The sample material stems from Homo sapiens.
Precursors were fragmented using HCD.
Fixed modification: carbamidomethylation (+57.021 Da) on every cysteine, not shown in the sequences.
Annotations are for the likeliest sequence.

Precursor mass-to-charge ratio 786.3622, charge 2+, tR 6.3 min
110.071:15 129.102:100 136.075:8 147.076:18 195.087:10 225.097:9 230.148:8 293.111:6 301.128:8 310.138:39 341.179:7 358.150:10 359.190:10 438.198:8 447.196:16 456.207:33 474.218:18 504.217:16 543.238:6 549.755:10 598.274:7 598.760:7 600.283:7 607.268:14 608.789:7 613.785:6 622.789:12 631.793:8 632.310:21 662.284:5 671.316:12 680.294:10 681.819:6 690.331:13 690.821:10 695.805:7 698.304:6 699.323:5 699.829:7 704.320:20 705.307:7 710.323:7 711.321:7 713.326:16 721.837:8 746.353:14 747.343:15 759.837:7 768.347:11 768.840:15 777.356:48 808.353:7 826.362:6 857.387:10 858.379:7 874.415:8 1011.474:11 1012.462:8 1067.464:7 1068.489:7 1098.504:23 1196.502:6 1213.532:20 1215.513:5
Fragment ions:
147.08 → y1
310.14 → y2
447.20 → y3
504.22 → y4
632.31 → y5
746.35 → y6
874.42 → y7
1011.47 → y8
1098.50 → y9
549.76 → y9++
1213.53 → y10
607.27 → y10++
671.32 → y11++
721.84 → y12++
359.19 → b3
474.22 → b4
698.30 → b6
826.36 → b7
1068.49 → b9
631.79 → b11++
713.33 → b12++
293.11 → y2-NH3
857.39 → y7-NH3
1196.50 → y10-NH3
598.76 → y10-NH3++
341.18 → b3-H2O
456.21 → b4-H2O
543.24 → b5-H2O
680.29 → b6-H2O
808.35 → b7-H2O
622.79 → b11-H2O++
704.32 → b12-H2O++
777.36 → parent-H2O++
195.09 → int(GH)
225.10 → int(SH)
230.15 → int(TK)
301.13 → int(HY)
358.15 → int(GHY)
110.07 → immonium H
136.08 → immonium Y
Match: ETKN(deam)SHQNKGHYQ
Chance of being right: 99%
Runners-up: none close
Modifications: deamidation on N4 | Mass error: -1.6 ppm | Share of listed intensity explained: 66% | Observed mass: 1570.710 Da | Order taken from the database: none